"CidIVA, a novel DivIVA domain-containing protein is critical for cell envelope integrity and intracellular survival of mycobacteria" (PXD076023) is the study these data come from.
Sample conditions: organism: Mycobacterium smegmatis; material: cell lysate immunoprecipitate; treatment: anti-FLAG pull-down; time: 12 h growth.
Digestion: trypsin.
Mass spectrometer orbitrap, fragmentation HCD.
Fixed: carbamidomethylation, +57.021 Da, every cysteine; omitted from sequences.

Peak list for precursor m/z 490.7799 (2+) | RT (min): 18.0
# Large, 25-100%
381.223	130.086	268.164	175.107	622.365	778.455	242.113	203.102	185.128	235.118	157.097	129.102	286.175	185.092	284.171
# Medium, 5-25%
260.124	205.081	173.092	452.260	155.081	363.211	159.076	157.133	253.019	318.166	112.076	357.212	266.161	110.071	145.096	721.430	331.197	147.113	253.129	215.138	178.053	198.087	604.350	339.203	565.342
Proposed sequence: TTGVGLAPHK 99%
Chemical formula: C43H73N13O13 | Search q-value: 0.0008
Peak labels:
  147.113 y1
  284.171 y2
  381.223 y3
  452.260 y4
  565.342 y5
  622.365 y6
  721.430 y7
  778.455 y8
  203.102 b2
  260.124 b3
  129.102 y1-H2O
  130.086 y1-NH3
  266.161 y2-H2O
  363.211 y3-H2O
  185.092 b2-H2O
  242.113 b3-H2O
  175.107 a2
  157.097 internal-GV
  157.133 internal-LA-CO
  159.076 internal-TG
  185.128 internal-LA
  235.118 internal-PH
  339.203 internal-GLAP
  110.071 imm(H)